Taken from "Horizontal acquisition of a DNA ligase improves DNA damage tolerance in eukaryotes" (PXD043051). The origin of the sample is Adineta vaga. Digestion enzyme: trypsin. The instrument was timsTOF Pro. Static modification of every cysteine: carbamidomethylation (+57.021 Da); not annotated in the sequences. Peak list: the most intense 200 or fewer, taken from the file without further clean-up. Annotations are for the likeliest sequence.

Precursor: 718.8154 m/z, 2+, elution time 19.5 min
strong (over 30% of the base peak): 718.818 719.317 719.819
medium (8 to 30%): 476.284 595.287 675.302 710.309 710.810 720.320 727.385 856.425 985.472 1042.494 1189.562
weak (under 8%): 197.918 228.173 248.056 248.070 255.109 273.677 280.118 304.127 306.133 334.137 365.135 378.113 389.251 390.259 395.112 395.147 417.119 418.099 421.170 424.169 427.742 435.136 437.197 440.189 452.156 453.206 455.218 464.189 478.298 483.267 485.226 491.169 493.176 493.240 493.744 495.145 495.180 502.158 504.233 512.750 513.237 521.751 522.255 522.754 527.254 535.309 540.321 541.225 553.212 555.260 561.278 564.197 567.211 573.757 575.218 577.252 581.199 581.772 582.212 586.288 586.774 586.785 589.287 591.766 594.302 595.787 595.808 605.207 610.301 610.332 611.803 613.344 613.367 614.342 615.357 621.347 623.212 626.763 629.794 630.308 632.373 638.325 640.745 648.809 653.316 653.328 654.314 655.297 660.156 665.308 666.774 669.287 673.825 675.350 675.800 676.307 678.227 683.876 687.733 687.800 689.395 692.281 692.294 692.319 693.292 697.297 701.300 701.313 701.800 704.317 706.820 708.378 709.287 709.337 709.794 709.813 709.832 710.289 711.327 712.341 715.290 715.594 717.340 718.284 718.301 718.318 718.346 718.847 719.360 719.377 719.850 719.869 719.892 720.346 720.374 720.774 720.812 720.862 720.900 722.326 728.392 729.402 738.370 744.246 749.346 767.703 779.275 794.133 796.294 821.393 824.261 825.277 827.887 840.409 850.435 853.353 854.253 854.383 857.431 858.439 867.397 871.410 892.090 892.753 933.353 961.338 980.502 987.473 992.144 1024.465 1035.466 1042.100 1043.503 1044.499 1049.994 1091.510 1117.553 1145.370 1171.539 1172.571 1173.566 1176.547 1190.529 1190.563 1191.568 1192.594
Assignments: 248.070 b2; 389.251 y3; 424.169 a4; 440.189 internal NHST; 452.156 b4; 476.284 y4; 493.240 y8++; 493.744 y8++ M+1; 512.750 y9-H2O++; 513.237 y9-NH3++; 521.751 y9++; 522.255 y9++ M+1; 553.212 a5; 575.218 b10++; 581.199 b5; 586.774 y10-NH3++; 595.287 y10++; 595.787 y10++ M+1; 613.344 y5; 614.342 y5 M+1; 675.302 y11++; 675.800 y11++ M+1; 676.307 y11++ M+2; 709.813 parent-H2O++; 710.309 parent-NH3++; 710.810 parent-NH3++ M+1; 718.818 parent++; 719.317 parent++ M+1; 719.819 parent++ M+2; 727.385 y6; 728.392 y6 M+1; 729.402 y6 M+2; 856.425 y7; 857.431 y7 M+1; 858.439 y7 M+2; 985.472 y8; 1042.494 y9; 1043.503 y9 M+1; 1044.499 y9 M+2; 1189.562 y10; 1190.563 y10 M+1; 1191.568 y10 M+2
Proposed sequence: SCFGEENHSTLR
Assignment confidence: 99%
Mods: only the fixed ones
Formula: C58H89N19O22S
Theoretical neutral mass: 1435.6150 Da
Precursor error: +0.8 ppm
Intensity explained: 61%
Observed mass: 1435.616 Da
Cleavage: one end was not made by the enzyme
Order not fixed by the main ion series: L11-R12